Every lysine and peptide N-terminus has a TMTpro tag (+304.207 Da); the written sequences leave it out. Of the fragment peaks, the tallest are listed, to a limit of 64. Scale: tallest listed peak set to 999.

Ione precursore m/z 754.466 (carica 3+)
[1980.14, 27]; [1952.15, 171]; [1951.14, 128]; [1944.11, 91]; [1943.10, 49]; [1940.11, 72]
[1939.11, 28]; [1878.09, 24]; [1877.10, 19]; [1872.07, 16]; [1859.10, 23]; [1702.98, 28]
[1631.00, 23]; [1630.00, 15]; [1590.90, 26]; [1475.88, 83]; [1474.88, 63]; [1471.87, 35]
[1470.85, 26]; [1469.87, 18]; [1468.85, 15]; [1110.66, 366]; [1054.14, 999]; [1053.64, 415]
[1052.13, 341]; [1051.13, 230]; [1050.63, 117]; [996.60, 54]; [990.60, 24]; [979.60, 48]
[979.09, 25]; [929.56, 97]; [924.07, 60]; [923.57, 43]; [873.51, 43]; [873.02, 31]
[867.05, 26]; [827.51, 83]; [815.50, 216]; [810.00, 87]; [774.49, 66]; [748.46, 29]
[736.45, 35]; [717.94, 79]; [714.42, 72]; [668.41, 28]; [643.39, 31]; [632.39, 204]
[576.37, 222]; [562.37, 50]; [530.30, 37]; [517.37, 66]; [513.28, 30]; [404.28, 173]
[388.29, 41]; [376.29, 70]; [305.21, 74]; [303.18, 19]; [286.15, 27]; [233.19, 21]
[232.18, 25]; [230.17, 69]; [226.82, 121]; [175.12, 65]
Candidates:
- VLDSKPSVLALNIQR - high
Calculated mass: 2260.3764 Da; Share of listed intensity explained: 40%; Observed mass: 2260.376 Da
Fragment ions: 1110.66 y10, 576.37 b5^2, 815.50 y12^2, 632.39 b3, 404.28 b1, 929.56 y14^2, 810.00 b10^2, 827.51 y7, 717.94 b8^2, 305.21 whole tag, 714.42 y6, 376.29 a1, 517.37 b2, 774.49 b9^2, 175.12 y1, 924.07 b12^2 iso1, 873.51 y13^2 iso1, 923.57 b12^2, 530.30 y4, 643.39 y5, 873.02 y13^2, 513.28 y4-NH3, 748.46 p-H2O^3, 668.41 b7^2, 286.15 y2-NH3, 1631.00 y12 iso1, 303.18 y2, 1630.00 y12

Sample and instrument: Proteolytic enzyme: trypsin. Instrument for these spectra: Orbitrap Fusion Lumos.